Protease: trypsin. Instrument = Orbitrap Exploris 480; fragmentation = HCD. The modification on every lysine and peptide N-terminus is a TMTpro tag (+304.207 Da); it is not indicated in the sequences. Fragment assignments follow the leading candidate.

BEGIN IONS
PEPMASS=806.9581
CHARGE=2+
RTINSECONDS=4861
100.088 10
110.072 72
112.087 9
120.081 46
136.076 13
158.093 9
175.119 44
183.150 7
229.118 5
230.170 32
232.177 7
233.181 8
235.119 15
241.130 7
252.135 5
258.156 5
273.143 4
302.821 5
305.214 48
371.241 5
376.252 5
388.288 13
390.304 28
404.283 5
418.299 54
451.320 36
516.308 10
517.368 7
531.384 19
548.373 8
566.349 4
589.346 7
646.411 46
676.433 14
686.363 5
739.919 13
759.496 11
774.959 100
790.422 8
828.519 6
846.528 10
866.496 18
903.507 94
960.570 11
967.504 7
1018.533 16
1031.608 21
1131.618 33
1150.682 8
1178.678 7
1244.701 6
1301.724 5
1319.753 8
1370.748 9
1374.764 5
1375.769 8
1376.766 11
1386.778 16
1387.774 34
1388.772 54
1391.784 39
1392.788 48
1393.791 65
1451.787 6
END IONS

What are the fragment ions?
y1 = 175.119 | y8 = 967.504 | b1 = 418.299 | b2 = 531.384 | b3 = 646.411 | b4 = 759.496 | b5 = 846.528 | b6 = 960.570 | b7 = 1031.608 | b8 = 1178.678 | y1-17 = 158.093 | y2-64 = 258.156 | y3-64 = 371.241 | y5-64 = 589.346 | y7-64 = 790.422 | y8-64 = 903.507 | y9-64 = 1018.533 | y10-64 = 1131.618 | b5-18 = 828.519 | a1 = 390.304 | a8 = 1150.682 | p-64^2 = 774.959 | imm R-17 = 112.087 | imm F = 120.081 | tag ion = 305.214

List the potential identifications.
ILDLSNAFLM[+15.9949]R - 0.99

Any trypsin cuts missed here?
Missed cleavages: none.